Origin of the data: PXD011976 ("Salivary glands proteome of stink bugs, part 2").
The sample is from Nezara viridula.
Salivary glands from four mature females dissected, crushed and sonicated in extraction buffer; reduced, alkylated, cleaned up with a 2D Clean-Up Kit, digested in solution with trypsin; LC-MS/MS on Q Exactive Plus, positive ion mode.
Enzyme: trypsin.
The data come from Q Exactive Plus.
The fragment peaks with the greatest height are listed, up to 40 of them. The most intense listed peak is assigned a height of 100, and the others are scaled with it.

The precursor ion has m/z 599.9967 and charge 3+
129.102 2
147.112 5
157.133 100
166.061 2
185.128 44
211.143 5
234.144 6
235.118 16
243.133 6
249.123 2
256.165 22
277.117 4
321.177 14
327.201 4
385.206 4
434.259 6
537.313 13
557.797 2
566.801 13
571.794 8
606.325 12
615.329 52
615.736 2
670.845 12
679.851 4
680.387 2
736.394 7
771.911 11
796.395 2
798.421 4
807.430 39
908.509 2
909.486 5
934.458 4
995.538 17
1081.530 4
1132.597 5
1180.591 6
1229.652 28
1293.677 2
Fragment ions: 147.112: y1, 234.144: y2, 321.177: y3, 434.259: y4, 908.509: y8, 995.538: y9, 1132.597: y10, 566.801: y10^2, 1229.652: y11, 615.329: y11^2, 679.851: y12^2, 736.394: y13^2, 771.911: y14^2, 807.430: y15^2, 185.128: b2, 256.165: b3, 327.201: b4, 129.102: y1-H2O, 557.797: y10-H2O^2, 606.325: y11-H2O^2, 670.845: y12-H2O^2, 798.421: y15-H2O^2, 157.133: a2, 235.118: internal PH, 243.133: internal IE, 385.206: internal AAIE
Best candidate: AIAAIEPHSEVFVISSK, 0.99
PTMs: none; Chemical formula: C82H132N20O25; Calculated monoisotopic mass: 1796.9672 Da; Mass error: +0.6 ppm; Bonds covered: 12 of 16; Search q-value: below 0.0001; Neutral mass: 1796.968 Da